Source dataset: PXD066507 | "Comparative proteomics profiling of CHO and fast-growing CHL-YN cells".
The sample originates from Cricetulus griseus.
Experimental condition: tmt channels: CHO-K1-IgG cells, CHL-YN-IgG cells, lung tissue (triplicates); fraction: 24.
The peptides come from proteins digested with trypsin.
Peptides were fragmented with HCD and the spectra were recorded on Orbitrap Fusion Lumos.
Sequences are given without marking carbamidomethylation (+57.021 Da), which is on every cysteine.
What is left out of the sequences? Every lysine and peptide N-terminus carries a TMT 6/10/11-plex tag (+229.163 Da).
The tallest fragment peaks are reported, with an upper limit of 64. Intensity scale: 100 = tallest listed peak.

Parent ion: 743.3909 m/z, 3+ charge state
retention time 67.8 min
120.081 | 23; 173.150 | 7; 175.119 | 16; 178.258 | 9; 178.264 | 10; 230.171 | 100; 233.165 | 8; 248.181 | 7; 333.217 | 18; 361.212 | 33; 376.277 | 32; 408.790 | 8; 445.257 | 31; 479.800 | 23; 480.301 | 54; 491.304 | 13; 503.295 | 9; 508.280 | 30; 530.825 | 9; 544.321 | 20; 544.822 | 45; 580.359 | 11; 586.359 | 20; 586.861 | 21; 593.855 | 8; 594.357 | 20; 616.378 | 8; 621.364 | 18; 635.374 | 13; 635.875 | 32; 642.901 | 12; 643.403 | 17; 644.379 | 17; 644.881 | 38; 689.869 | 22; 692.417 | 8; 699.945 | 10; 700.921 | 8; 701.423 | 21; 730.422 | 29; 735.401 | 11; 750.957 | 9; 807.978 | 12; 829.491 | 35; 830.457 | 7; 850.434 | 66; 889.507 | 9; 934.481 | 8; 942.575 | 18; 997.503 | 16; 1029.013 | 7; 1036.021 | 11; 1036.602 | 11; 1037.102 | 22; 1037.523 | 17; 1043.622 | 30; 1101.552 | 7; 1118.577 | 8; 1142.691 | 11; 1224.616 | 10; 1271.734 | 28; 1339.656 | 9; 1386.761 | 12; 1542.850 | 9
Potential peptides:
* MFLNDFLNDQNRDK - near certain, 99%
Molecular formula: C92[13C]8H156N24[15N]2O29S
Precursor mass error: +2.1 ppm
Bond coverage: 10 of 13
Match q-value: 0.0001
Measured neutral mass: 2227.151 Da
Fragment assignments: y1 at 376.277, y2 at 491.304, y5 at 889.507, y5^2 at 445.257, y7 at 1118.577, y9^2 at 689.869, y13^2 at 934.481, b1 at 361.212, b2 at 508.280, b3 at 621.364, b4 at 735.401, b5 at 850.434, b6 at 997.503, b9 at 1339.656, y7-NH3 at 1101.552, a1 at 333.217, imm F at 120.081, cleaved tag at 230.171
Probable second peptide in the scan: TKGVDEVTIVNILTNR [z=3] - y1 at 175.119, y4 at 503.295, y5 at 616.378, y6 at 730.422, y7 at 829.491, y8 at 942.575, y9 at 1043.622, y10 at 1142.691, y11 at 1271.734, y12 at 1386.761, y14 at 1542.850